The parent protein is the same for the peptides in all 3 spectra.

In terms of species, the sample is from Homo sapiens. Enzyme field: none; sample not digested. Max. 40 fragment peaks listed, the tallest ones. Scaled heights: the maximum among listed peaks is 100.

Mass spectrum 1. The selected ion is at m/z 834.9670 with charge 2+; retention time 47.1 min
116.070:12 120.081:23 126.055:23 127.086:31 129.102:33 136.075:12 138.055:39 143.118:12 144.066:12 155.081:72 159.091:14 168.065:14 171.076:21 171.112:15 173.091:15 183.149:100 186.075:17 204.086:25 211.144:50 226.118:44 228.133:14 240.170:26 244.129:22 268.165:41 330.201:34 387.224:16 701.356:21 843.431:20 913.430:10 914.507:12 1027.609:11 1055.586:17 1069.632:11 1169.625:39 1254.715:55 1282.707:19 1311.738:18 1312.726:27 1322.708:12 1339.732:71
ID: GSVIDQSRVLNLGPIT
Est. probability: 0.99
Lower-ranked matches: none in contention
Interpreted peaks:
116.070 12 ?
120.081 23 ?
126.055 23 ?
127.086 31 ?
129.102 33 ?
136.075 12 ?
138.055 39 ?
143.118 12 ?
144.066 12 ?
155.081 72 ?
159.091 14 ?
168.065 14 ?
171.076 21 ?
171.112 15 ?
173.091 15 ?
183.149 100 ?
186.075 17 ?
204.086 25 ?
211.144 50 ?
226.118 44 b3-18
228.133 14 ?
240.170 26 ?
244.129 22 b3
268.165 41 int LGP
330.201 34 y3
387.224 16 y4
701.356 21 ?
843.431 20 b8
913.430 10 ?
914.507 12 ?
1027.609 11 ?
1055.586 17 b10
1069.632 11 y10
1169.625 39 b11
1254.715 55 a12
1282.707 19 b12
1311.738 18 a13
1312.726 27 y12
1322.708 12 b13-17
1339.732 71 b13

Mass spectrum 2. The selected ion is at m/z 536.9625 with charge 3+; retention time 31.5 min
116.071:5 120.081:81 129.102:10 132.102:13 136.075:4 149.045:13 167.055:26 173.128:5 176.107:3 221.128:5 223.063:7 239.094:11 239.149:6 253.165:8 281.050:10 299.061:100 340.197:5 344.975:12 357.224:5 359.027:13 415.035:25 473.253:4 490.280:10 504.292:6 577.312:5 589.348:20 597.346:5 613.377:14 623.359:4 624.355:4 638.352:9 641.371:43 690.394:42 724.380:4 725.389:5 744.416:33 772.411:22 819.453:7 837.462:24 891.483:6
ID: IRVGGTGMFTVRMAL
Est. probability: 0.99
Lower-ranked matches: none in contention
Interpreted peaks:
116.071 5 ?
120.081 81 imm(F)
129.102 10 ?
132.102 13 y1
136.075 4 ?
149.045 13 ?
167.055 26 ?
173.128 5 ?
176.107 3 ?
221.128 5 ?
223.063 7 ?
239.094 11 ?
239.149 6 ?
253.165 8 b2-17
281.050 10 ?
299.061 100 ?
340.197 5 ?
344.975 12 ?
357.224 5 int TVR
359.027 13 ?
415.035 25 ?
473.253 4 y4-17
490.280 10 y4
504.292 6 int FTVR
577.312 5 ?
589.348 20 y5
597.346 5 ?
613.377 14 a7
623.359 4 b7-18
624.355 4 ?
638.352 9 b12(2+)
641.371 43 b7
690.394 42 y6
724.380 4 ?
725.389 5 ?
744.416 33 a8
772.411 22 b8
819.453 7 y7-18
837.462 24 y7
891.483 6 ?

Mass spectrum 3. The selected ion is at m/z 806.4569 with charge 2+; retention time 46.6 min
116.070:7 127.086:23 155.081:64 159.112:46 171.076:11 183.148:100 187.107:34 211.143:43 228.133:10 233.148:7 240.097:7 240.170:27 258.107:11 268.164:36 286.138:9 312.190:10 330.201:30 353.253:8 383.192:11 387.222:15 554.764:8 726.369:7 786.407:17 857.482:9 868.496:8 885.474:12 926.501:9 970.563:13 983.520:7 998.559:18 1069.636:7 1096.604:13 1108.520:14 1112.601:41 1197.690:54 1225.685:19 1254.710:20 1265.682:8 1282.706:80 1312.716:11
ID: SVIDQSRVLNLGPIT
Est. probability: 0.99
Lower-ranked matches: none in contention
Interpreted peaks:
116.070 7 ?
127.086 23 int GP-28
155.081 64 int GP
159.112 46 a2
171.076 11 ?
183.148 100 int PI-28
187.107 34 b2
211.143 43 int PI
228.133 10 int LN
233.148 7 y2
240.097 7 ?
240.170 27 ?
258.107 11 ?
268.164 36 int LGP
286.138 9 ?
312.190 10 y3-18
330.201 30 y3
353.253 8 ?
383.192 11 ?
387.222 15 y4
554.764 8 ?
726.369 7 ?
786.407 17 b7
857.482 9 a8
868.496 8 ?
885.474 12 b8
926.501 9 ?
970.563 13 a9
983.520 7 ?
998.559 18 b9
1069.636 7 y10
1096.604 13 ?
1108.520 14 ?
1112.601 41 b10
1197.690 54 y11
1225.685 19 b11
1254.710 20 a12
1265.682 8 b12-17
1282.706 80 b12
1312.716 11 y12

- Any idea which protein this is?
  Uromodulin (UMOD, P07911).

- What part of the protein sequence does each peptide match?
  IRVGGTGMFTVRMAL (448-462), GSVIDQSRVLNLGPIT (590-605), SVIDQSRVLNLGPIT (591-605).

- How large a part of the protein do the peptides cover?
  31 of 640 amino acid residues (5%).